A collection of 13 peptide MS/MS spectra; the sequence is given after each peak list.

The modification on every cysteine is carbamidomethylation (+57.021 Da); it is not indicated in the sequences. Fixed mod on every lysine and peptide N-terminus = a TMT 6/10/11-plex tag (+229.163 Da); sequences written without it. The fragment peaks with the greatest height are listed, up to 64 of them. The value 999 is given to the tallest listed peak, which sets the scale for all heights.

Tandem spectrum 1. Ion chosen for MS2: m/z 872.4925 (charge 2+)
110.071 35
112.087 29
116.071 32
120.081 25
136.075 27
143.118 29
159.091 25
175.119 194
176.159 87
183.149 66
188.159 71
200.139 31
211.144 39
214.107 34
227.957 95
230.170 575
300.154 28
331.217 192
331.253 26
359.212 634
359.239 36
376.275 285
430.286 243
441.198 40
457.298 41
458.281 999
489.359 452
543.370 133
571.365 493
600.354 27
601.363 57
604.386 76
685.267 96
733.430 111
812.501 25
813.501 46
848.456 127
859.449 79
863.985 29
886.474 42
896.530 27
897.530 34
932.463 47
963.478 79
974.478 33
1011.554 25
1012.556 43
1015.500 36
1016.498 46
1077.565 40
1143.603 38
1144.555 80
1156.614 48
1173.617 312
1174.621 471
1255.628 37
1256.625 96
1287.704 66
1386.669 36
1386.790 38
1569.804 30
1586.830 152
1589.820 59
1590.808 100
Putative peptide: EVIPIDDEDLK
Confidence: very strong, 99%
Chemical formula: C72[13C]8H132N14[15N]2O26; Mass error: -0.2 ppm
Explained peaks:
- IP-28 internal, 183.149
- IP internal, 211.144
- tag ion, 230.170
- a1, 331.217
- b1, 359.212
- y1, 376.275
- a2, 430.286
- PIDD internal, 441.198
- b2, 458.281
- y2, 489.359
- a3, 543.370
- b3, 571.365
- y3, 604.386
- PIDDED internal, 685.267
- y4, 733.430
- y5, 848.456
- parent-17^2+, 863.985
- b6, 896.530
- y6, 963.478
- b7, 1011.554
- y8, 1173.617
- b9, 1255.628

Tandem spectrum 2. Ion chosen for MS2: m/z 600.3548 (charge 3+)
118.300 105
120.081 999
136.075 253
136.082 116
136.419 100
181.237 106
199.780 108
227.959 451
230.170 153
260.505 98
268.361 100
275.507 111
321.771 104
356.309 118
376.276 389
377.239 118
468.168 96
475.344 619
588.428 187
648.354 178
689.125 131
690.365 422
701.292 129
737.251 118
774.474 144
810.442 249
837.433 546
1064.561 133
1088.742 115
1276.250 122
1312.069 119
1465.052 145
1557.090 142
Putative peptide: FSPEFINFLVK
Confidence: very strong, 99%
Chemical formula: C83[13C]8H137N15[15N]2O20; Mass error: -0.5 ppm
Explained peaks:
- immonium F, 120.081
- tag ion, 230.170
- y1, 376.276
- b1, 377.239
- y2, 475.344
- y3, 588.428
- b4, 690.365
- b5, 837.433
- b7, 1064.561

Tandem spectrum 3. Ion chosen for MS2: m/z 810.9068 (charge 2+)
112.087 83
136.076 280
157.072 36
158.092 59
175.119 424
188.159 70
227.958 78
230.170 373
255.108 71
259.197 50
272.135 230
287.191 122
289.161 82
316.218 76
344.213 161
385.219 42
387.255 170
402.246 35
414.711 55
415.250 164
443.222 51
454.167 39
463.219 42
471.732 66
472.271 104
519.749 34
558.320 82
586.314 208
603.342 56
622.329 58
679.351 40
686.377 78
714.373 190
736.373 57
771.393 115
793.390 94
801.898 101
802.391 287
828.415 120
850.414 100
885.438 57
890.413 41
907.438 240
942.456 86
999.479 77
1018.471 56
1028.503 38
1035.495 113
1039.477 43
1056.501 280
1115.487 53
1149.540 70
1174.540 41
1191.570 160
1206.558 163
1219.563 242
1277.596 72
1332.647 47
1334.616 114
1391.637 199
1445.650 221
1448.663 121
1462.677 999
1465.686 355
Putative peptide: GGAGNQGGGGGGYINR
Confidence: very strong, 99%
Chemical formula: C63[13C]4H106N23[15N]O23; Mass error: +1.4 ppm
Explained peaks:
- immonium R-17, 112.087
- immonium Y, 136.076
- y1-17, 158.092
- y1, 175.119
- tag ion, 230.170
- a1, 259.197
- y2-17, 272.135
- b1, 287.191
- y2, 289.161
- a2, 316.218
- b2, 344.213
- y3-17, 385.219
- a3, 387.255
- y3, 402.246
- b3, 415.250
- b4, 472.271
- a5, 558.320
- b5, 586.314
- y5, 622.329
- y6, 679.351
- a6, 686.377
- b6, 714.373
- y7, 736.373
- b7, 771.393
- y8, 793.390
- parent-18^2+, 801.898
- parent-17^2+, 802.391
- b8, 828.415
- y9, 850.414
- b9, 885.438
- y10-17, 890.413
- y10, 907.438
- b10, 942.456
- b11, 999.479
- y11-17, 1018.471
- a12, 1028.503
- y11, 1035.495
- b12-17, 1039.477
- b12, 1056.501
- y12, 1149.540
- a13, 1191.570
- y13, 1206.558
- b13, 1219.563
- y14, 1277.596
- b14, 1332.647
- y15, 1334.616

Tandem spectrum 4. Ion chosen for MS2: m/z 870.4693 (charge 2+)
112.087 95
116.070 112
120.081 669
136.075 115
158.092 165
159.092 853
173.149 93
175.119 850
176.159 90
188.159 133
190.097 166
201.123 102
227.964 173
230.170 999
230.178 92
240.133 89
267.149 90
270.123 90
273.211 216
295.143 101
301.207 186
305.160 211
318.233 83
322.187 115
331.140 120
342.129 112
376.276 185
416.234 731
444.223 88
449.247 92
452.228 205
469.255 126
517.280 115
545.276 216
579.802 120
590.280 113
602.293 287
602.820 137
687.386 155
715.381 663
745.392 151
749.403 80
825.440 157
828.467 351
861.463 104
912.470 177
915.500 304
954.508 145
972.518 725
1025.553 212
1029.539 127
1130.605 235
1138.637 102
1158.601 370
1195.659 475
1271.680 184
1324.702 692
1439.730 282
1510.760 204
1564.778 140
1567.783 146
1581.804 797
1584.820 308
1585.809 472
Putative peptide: ADEGLISGWLFFR
Confidence: very strong, 99%
Chemical formula: C80[13C]4H123N18[15N]O21; Mass error: -0.3 ppm
Explained peaks:
- immonium R-17, 112.087
- immonium F, 120.081
- y1-17, 158.092
- immonium W, 159.092
- y1, 175.119
- IS internal, 201.123
- tag ion, 230.170
- FF-28 internal, 267.149
- a1, 273.211
- FF internal, 295.143
- b1, 301.207
- y2-17, 305.160
- y2, 322.187
- SGW internal, 331.140
- b2, 416.234
- ISGW internal, 444.223
- y3-17, 452.228
- y3, 469.255
- a3, 517.280
- b3, 545.276
- b4, 602.293
- a5, 687.386
- b5, 715.381
- y6, 825.440
- b6, 828.467
- parent-18^2+, 861.463
- y7, 912.470
- b7, 915.500
- b8-18, 954.508
- b8, 972.518
- y8, 1025.553
- a9, 1130.605
- y9, 1138.637
- b9, 1158.601
- y10, 1195.659
- b10, 1271.680
- y11, 1324.702
- y12, 1439.730

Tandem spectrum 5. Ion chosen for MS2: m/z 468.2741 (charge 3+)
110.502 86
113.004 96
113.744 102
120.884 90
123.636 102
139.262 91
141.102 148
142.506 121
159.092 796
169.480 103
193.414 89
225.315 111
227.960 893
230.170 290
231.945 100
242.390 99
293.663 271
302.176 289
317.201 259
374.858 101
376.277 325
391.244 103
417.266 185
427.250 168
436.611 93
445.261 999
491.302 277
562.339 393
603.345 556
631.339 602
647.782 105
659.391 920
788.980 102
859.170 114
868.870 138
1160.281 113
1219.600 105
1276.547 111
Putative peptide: SQWLPADK
Confidence: very strong, 99%
Chemical formula: C59[13C]8H105N13[15N]2O17; Mass error: -1.2 ppm
Explained peaks:
- immonium W, 159.092
- tag ion, 230.170
- b1, 317.201
- y1, 376.277
- a2, 417.266
- b2-18, 427.250
- b2, 445.261
- y2, 491.302
- y3, 562.339
- a3, 603.345
- b3, 631.339
- y4, 659.391

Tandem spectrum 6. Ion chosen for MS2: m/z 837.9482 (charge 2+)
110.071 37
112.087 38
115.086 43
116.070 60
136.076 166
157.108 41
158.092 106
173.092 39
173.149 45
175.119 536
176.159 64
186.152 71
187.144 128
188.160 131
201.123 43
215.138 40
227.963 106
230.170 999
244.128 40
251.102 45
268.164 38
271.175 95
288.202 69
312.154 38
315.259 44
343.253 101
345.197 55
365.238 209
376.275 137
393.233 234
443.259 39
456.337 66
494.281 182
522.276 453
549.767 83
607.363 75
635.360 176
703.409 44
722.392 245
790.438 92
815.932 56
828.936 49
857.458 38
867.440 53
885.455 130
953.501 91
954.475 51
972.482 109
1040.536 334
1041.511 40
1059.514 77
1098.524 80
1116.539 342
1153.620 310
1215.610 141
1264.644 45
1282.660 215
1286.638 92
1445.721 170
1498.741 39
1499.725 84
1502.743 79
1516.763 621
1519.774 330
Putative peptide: YEISYSSGVATLR
Confidence: very strong, 99%
Chemical formula: C72[13C]4H120N17[15N]O24; Mass error: -0.5 ppm
Explained peaks:
- immonium R-17, 112.087
- immonium Y, 136.076
- y1-18, 157.108
- y1-17, 158.092
- AT internal, 173.092
- y1, 175.119
- TL-28 internal, 187.144
- IS internal, 201.123
- TL internal, 215.138
- tag ion, 230.170
- SGV internal, 244.128
- SY internal, 251.102
- y2-17, 271.175
- y2, 288.202
- a1, 365.238
- b1, 393.233
- y4-17, 443.259
- a2, 494.281
- b2, 522.276
- a3, 607.363
- b3, 635.360
- y7, 703.409
- b4, 722.392
- y8, 790.438
- parent-18^2+, 828.936
- a5, 857.458
- b5-18, 867.440
- b5, 885.455
- y9, 953.501
- b6-18, 954.475
- b6, 972.482
- y10, 1040.536
- b7-18, 1041.511
- b7, 1059.514
- b8-18, 1098.524
- b8, 1116.539
- y11, 1153.620
- b9, 1215.610
- y12-18, 1264.644
- y12, 1282.660
- b10, 1286.638

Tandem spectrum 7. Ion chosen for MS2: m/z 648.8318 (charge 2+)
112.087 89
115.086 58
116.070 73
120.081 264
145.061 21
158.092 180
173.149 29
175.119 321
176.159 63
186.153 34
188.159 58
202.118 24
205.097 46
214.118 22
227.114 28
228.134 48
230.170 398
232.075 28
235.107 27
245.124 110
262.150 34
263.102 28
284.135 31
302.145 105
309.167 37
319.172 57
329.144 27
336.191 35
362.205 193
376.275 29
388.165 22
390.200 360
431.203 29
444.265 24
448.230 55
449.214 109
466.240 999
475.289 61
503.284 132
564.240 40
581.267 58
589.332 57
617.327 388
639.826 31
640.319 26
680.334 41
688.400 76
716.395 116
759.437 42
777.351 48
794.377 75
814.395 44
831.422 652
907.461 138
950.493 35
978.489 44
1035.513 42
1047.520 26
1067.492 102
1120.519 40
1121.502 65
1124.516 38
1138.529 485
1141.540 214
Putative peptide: CLNVDFGSR
Confidence: very strong, 99%
Chemical formula: C52[13C]4H90N15[15N]O17S; Mass error: -0.4 ppm
Explained peaks:
- immonium R-17, 112.087
- immonium F, 120.081
- GS internal, 145.061
- y1-17, 158.092
- y1, 175.119
- FG internal, 205.097
- NV internal, 214.118
- LN internal, 228.134
- tag ion, 230.170
- DF-28 internal, 235.107
- y2-17, 245.124
- y2, 262.150
- DF internal, 263.102
- y3-17, 302.145
- y3, 319.172
- NVD internal, 329.144
- a1, 362.205
- b1, 390.200
- y4-18, 448.230
- y4-17, 449.214
- y4, 466.240
- a2, 475.289
- b2, 503.284
- y5-17, 564.240
- y5, 581.267
- a3, 589.332
- b3, 617.327
- parent-18^2+, 639.826
- parent-17^2+, 640.319
- y6, 680.334
- a4, 688.400
- b4, 716.395
- y7-17, 777.351
- y7, 794.377
- b5-17, 814.395
- b5, 831.422
- y8, 907.461
- a6, 950.493
- b6, 978.489
- b7, 1035.513

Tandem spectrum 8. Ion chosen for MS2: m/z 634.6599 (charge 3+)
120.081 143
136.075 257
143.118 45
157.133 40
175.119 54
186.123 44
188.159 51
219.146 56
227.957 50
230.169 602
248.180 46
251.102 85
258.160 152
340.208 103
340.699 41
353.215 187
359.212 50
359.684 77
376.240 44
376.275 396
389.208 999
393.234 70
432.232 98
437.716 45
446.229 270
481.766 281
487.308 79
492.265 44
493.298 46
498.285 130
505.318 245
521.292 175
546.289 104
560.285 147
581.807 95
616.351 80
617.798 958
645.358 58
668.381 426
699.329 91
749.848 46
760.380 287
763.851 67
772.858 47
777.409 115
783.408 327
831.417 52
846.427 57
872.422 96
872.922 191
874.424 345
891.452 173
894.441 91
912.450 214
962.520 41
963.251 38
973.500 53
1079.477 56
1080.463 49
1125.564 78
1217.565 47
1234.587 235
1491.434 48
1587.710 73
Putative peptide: ERFDNVEDYEK
Confidence: very strong, 99%
Chemical formula: C78[13C]8H130N18[15N]2O28; Mass error: +0.3 ppm
Explained peaks:
- immonium F, 120.081
- immonium Y, 136.075
- tag ion, 230.169
- b2^2+, 258.160
- b1, 359.212
- y1, 376.275
- b4^2+, 389.208
- b5-17^2+, 437.716
- b5^2+, 446.229
- y2-18, 487.308
- b2-17, 498.285
- y2, 505.318
- b7^2+, 560.285
- b8^2+, 617.798
- b3-17, 645.358
- y3, 668.381
- b9^2+, 699.329
- b4-17, 760.380
- b10^2+, 763.851
- b4, 777.409
- y4, 783.408
- b5-17, 874.424
- b5, 891.452
- y5-18, 894.441
- y5, 912.450
- b6-17, 973.500
- y7, 1125.564
- b8-17, 1217.565
- b8, 1234.587

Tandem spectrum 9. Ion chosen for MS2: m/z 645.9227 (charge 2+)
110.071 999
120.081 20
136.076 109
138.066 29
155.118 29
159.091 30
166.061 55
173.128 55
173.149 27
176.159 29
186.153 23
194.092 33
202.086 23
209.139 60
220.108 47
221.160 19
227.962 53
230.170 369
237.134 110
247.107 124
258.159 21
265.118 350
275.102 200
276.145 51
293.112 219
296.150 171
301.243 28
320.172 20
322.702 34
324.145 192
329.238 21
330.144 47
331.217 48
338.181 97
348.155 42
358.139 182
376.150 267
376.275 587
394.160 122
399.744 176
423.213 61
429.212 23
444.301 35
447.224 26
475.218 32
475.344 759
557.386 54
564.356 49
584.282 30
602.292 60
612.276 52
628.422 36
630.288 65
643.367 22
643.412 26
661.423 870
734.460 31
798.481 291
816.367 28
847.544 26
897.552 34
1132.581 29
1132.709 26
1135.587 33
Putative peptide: TLLAVSTK
Confidence: strong, 90%
Chemical formula: C53[13C]8H109N11[15N]2O16; Mass error: -1.2 ppm
Explained peaks:
- tag ion, 230.170
- b1, 331.217
- y1, 376.275
- b2, 444.301
- b3, 557.386
- y3, 564.356
- b4, 628.422
- y5, 734.460
- y6, 847.544
- b7-18, 897.552

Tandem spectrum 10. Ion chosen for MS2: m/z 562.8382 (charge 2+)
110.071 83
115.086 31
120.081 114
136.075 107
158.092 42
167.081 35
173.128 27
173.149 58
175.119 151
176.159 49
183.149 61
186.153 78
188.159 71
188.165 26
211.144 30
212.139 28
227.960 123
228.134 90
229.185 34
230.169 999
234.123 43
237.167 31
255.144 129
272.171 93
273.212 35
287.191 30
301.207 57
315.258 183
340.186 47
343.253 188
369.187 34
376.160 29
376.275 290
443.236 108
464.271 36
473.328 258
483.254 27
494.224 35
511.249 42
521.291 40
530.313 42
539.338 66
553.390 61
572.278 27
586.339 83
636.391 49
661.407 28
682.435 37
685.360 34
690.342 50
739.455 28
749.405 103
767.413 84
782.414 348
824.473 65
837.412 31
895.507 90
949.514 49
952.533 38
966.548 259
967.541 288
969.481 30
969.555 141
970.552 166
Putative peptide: LPIEGNPR
Confidence: strong, 90%
Chemical formula: C47[13C]4H86N13[15N]O14; Mass error: +5.9 ppm
Explained peaks:
- y1-17, 158.092
- y1, 175.119
- tag ion, 230.169
- y2-17, 255.144
- y2, 272.171
- a1, 315.258
- PIE internal, 340.186
- b1, 343.253
- y3-17, 369.187
- y4, 443.236
- PIEGN internal, 511.249
- b3, 553.390
- y5, 572.278
- b4, 682.435
- y6, 685.360
- b5, 739.455
- y7, 782.414

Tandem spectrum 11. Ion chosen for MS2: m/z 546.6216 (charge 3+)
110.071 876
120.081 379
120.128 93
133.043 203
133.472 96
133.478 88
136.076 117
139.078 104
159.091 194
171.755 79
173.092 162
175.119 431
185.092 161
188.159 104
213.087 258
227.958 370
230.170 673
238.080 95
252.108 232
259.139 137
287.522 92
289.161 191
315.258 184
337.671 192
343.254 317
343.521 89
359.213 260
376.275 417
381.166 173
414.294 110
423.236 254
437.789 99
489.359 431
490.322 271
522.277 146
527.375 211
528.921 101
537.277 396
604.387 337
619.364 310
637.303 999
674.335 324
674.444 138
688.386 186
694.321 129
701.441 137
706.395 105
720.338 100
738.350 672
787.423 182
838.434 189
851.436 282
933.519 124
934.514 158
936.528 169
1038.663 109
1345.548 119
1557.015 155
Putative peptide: EYDTLLHNFTR
Confidence: very strong, 99%
Chemical formula: C71[13C]4H113N18[15N]O22; Mass error: +1.1 ppm
Explained peaks:
- immonium H, 110.071
- immonium F, 120.081
- immonium Y, 136.076
- y1, 175.119
- tag ion, 230.170
- HN internal, 252.108
- y2-17, 259.139
- y5^2+, 337.671
- b1, 359.213
- y3, 423.236
- b2, 522.277
- y4, 537.277
- b3, 637.303
- y5, 674.335
- b4-18, 720.338
- b4, 738.350
- y6, 787.423
- b5, 851.436

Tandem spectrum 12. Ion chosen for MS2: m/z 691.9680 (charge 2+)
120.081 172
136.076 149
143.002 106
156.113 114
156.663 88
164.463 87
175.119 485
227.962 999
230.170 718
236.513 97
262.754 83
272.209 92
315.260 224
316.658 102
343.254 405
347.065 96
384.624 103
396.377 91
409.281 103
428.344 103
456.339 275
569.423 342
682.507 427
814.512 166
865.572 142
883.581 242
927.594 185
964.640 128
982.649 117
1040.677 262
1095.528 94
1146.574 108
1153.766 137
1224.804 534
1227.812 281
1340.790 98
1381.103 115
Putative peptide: LLLLNSVLLR
Confidence: very strong, 99%
Chemical formula: C62[13C]4H120N15[15N]O15; Mass error: -0.7 ppm
Explained peaks:
- y1, 175.119
- tag ion, 230.170
- a1, 315.260
- b1, 343.254
- a2, 428.344
- b2, 456.339
- b3, 569.423
- b4, 682.507
- y7, 814.512
- b6-18, 865.572
- b6, 883.581
- y8, 927.594
- b7-18, 964.640
- b7, 982.649
- y9, 1040.677

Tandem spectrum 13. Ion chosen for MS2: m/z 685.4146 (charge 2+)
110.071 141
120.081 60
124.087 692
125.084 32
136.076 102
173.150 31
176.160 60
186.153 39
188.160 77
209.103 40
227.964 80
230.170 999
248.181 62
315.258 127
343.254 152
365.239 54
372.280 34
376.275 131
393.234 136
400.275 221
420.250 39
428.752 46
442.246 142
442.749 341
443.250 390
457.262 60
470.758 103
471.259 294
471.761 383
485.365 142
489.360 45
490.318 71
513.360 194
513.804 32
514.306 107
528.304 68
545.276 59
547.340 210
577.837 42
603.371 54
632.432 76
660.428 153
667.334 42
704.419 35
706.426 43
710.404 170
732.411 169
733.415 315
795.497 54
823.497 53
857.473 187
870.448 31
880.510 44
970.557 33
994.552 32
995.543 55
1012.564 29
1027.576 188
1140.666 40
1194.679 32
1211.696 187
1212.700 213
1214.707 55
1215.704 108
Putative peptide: LGLFYGNK
Confidence: very strong, 99%
Chemical formula: C60[13C]8H106N12[15N]2O15; Mass error: -1.8 ppm
Explained peaks:
- immonium F, 120.081
- immonium Y, 136.076
- tag ion, 230.170
- a1, 315.258
- b1, 343.254
- a2, 372.280
- y1, 376.275
- b2, 400.275
- a3, 485.365
- y2, 490.318
- b3, 513.360
- y3, 547.340
- a4, 632.432
- b4, 660.428
- y4, 710.404
- a5, 795.497
- b5, 823.497
- y5, 857.473
- b6, 880.510
- y6, 970.557
- b7, 994.552
- y7, 1027.576

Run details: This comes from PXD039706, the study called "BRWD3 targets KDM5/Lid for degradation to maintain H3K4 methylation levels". The sample comes from Drosophila melanogaster. The sample: material: embryos; time: 18-24 h after egg laying; extract: anti-HA immunoprecipitation; mixed conditions: BRWD3-HA IP and Oregon-R control IP, 3 replicates each. Proteins were proteolysed with trypsin. Fragmentation was carried out by HCD, with Orbitrap Fusion as the instrument.